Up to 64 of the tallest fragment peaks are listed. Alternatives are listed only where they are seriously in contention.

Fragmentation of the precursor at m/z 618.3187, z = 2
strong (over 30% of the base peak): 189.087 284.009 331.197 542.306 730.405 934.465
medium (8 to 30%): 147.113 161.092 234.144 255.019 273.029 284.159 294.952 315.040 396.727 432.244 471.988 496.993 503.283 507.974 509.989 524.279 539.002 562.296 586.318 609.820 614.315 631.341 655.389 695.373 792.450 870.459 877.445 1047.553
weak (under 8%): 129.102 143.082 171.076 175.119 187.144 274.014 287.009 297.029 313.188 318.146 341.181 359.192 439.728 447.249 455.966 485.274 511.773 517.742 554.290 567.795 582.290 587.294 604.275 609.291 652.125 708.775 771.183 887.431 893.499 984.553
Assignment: TSLGM[Oxidation]VQATPSK
Confidence: 0.99
Modifications: oxidation on M5; Mass error: +0.1 ppm; Backbone bonds with an ion: 11 of 11; Neutral mass: 1234.623 Da; Stretches of unproven order: none
Annotated peaks: 129.102 is y1-H2O, 147.113 is y1, 161.092 is a2, 171.076 is b2-H2O, 189.087 is b2, 234.144 is y2, 284.159 is b3-H2O, 313.188 is y3-H2O, 318.146 is int LGM[Oxidation], 331.197 is y3, 341.181 is b4-H2O, 359.192 is b4, 432.244 is y4, 485.274 is y5-H2O, 503.283 is y5, 524.279 is y10^2, 567.795 is y11^2, 586.318 is parent-CH4SO^2, 614.315 is y6-NH3, 631.341 is y6, 730.405 is y7, 877.445 is y8, 887.431 is b9-H2O, 934.465 is y9, 1047.553 is y10

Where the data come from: Species of origin: Homo sapiens. The peptide ions were fragmented by HCD.